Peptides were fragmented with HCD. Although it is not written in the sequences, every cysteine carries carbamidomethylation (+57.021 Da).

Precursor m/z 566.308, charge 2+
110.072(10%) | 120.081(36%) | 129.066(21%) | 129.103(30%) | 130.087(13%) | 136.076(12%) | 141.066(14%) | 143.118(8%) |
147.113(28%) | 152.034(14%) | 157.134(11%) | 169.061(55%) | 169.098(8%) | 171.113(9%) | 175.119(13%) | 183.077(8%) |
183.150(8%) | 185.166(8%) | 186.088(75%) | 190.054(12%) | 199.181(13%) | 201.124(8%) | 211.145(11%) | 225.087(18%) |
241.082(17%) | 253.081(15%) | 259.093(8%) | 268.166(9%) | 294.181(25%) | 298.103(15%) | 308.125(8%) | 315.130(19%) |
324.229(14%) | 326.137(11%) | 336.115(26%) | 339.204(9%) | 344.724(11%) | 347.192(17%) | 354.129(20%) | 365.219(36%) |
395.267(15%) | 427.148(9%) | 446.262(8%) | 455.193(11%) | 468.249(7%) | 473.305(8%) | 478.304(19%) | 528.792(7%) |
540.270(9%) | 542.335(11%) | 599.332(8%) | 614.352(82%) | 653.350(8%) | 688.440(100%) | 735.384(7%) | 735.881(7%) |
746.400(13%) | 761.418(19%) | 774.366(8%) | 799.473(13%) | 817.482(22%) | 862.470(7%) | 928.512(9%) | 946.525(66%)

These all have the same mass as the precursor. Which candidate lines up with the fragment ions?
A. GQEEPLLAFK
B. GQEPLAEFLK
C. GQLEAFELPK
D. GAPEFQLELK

Pick A, GQEEPLLAFK.

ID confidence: 0.99
Fragment assignments: {"147.113": "y1", "294.181": "y2", "365.219": "y3", "478.304": "y4", "688.440": "y6", "344.724": "y6++", "817.482": "y7", "946.525": "y8", "186.088": "b2", "315.130": "b3", "129.103": "y1-H2O", "130.087": "y1-NH3", "799.473": "y7-H2O", "928.512": "y8-H2O", "528.792": "y9-H2O++", "169.061": "b2-NH3", "298.103": "b3-NH3", "427.148": "b4-NH3", "183.150": "internal-PL-CO", "211.145": "internal-PL", "241.082": "internal-EE-H2O", "259.093": "internal-EE", "324.229": "internal-PLL", "395.267": "internal-PLLA", "542.335": "internal-PLLAF", "120.081": "immonium F"}